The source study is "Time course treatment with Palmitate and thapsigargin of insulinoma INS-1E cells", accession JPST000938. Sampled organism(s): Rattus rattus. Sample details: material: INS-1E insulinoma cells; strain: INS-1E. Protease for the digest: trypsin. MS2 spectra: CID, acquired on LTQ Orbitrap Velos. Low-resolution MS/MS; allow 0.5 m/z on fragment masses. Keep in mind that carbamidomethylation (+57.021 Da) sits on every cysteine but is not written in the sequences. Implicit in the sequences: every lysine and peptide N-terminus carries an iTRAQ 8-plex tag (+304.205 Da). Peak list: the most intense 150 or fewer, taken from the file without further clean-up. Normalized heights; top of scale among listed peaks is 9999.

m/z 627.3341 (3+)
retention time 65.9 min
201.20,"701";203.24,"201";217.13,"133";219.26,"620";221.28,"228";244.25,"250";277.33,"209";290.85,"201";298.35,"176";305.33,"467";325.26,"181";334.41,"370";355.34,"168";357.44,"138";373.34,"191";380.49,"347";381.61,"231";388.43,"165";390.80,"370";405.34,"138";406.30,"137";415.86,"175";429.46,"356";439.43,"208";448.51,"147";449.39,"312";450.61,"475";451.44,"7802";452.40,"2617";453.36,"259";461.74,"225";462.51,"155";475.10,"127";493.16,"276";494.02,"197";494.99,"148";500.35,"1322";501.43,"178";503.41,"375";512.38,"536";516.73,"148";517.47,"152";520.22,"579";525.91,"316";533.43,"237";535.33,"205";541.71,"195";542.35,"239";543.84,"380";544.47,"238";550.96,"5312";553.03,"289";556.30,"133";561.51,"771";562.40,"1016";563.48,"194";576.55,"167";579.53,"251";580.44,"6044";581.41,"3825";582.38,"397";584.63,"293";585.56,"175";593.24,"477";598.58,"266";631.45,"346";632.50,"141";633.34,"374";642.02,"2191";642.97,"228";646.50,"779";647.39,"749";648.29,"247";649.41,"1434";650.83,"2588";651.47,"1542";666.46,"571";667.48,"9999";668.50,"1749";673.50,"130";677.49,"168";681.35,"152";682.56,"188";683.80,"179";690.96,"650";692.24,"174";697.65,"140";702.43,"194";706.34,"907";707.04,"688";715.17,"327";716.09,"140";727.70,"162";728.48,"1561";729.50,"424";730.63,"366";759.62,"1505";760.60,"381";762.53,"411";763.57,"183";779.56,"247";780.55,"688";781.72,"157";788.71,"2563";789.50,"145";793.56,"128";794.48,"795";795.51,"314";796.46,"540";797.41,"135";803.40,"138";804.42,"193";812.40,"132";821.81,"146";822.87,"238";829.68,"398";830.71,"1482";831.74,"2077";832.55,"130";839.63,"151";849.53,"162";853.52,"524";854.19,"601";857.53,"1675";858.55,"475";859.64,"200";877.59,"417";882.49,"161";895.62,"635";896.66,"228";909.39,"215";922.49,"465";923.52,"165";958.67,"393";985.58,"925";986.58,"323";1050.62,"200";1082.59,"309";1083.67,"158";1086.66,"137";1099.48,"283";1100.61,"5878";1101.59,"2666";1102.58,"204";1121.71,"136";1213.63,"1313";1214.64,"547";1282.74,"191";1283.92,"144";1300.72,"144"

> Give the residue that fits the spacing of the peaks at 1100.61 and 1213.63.
It works out to 113.02, which fits leucine or isoleucine (L/I) (residue mass 113.08).

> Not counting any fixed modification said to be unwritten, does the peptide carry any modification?
No reportable modification.

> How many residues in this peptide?
A total of 10 residues.

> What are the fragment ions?
451.44 → y1
512.38 → y6++
550.96 → b6++
562.40 → y2-H2O
563.48 → y2-H2O isotope
580.44 → y2
642.02 → b8-H2O++ or y8-NH3++
649.41 → y3-H2O
650.83 → b8++ or y8++
667.48 → y3
668.50 → y3 isotope
728.48 → b3
729.50 → b3 isotope
762.53 → y4-H2O
763.57 → y4-H2O isotope
780.55 → y4
781.72 → y4 isotope
857.53 → b4
858.55 → b4 isotope
895.62 → y5
896.66 → y5 isotope
985.58 → b5
986.58 → b5 isotope
1082.59 → b6-H2O
1083.67 → b6-H2O isotope
1100.61 → b6
1101.59 → b6 isotope
1213.63 → b7
1214.64 → b7 isotope

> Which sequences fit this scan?
FEFEQDLSEK
Chance of being right: 0.99
Other contenders: none close

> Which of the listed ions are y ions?
y1, y2, y3, y4, y5 and y6.

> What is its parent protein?
MICOS complex subunit Mic60 (Immt, Q3KR86, Rattus norvegicus), residues 459 to 468.

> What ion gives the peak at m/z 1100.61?
Assignment for m/z 1100.61: b6, i.e. the first 6 residues (FEFEQD), charge 1+.